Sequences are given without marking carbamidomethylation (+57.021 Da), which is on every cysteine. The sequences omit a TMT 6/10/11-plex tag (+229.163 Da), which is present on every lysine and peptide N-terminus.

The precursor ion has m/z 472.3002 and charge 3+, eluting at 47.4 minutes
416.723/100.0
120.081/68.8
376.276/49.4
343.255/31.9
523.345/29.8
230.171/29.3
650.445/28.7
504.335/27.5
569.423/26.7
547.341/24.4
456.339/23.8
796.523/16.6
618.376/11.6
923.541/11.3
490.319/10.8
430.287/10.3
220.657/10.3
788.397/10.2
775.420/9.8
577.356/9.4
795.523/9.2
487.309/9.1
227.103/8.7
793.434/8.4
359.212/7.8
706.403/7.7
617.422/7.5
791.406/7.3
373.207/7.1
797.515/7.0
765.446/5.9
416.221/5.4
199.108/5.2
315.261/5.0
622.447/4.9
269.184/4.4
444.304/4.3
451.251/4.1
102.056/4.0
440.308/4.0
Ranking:
#1 LPPIFAGNK: near certain
Modified residues: only the fixed ones
Calculated monoisotopic mass: 1413.8750 Da
Precursor error: +2.7 ppm
Explained intensity: 42%
Cleavages seen: 7 of 8
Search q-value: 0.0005
Measured neutral mass: 1413.879 Da
Order taken from the database: P3-I4
Assignments: 120.081 Imm-F | 376.276 y1 | 343.255 b1 | 230.171 tag ion | 650.445 b4 | 547.341 y3 | 618.376 y4 | 490.319 y2 | 797.515 b5 | 765.446 y5 | 315.261 a1 | 622.447 a4 | 440.308 b2

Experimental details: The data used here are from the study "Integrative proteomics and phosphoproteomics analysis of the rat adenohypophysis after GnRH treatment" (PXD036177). Sample: Rattus norvegicus. Conditions of this sample: material: adenohypophysis; multiplexed conditions: negative control and GnRH (gonadorelin) treated. The protein sample was treated with trypsin for digestion. Note that the data were acquired on Q Exactive HF with HCD fragmentation.